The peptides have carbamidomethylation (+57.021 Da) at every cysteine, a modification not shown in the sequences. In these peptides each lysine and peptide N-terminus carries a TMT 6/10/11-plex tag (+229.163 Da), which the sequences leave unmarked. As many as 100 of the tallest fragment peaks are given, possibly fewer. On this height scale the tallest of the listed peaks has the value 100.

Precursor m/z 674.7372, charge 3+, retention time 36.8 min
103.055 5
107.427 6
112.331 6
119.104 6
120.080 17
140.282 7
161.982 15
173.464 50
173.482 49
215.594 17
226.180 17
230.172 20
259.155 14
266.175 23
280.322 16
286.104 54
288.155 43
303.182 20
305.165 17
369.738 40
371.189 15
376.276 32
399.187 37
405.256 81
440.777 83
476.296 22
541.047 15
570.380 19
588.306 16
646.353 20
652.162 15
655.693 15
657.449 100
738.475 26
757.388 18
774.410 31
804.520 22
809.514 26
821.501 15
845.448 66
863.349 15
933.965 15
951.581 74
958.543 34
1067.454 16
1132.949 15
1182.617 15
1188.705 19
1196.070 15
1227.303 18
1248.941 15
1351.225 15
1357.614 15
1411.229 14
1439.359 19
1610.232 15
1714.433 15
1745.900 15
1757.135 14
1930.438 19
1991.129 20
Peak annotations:
303.182  y2
646.353  y5
774.410  y6
845.448  y7
958.543  y8
570.380  b4
738.475  b6
809.514  b7
951.581  b9
757.388  y6-NH3
230.172  intact tag
Likeliest peptide: LVAGPAAAALLAQTIEQR
Confidence: 0.99
Not ruled out: none found
Formula: C87[13C]4H157N24[15N]O26
Precursor error: +3.0 ppm
Intensity explained: 23%
Species: Chlamydomonas reinhardtii
Measured neutral mass: 2021.190 Da

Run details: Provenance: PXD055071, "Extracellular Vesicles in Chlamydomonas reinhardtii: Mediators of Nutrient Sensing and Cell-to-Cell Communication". The biological material was derived from Chlamydomonas reinhardtii. Conditions of this sample: material: extracellular vesicles from culture medium. enzyme=trypsin. Which instrument and fragmentation? Orbitrap Fusion and HCD.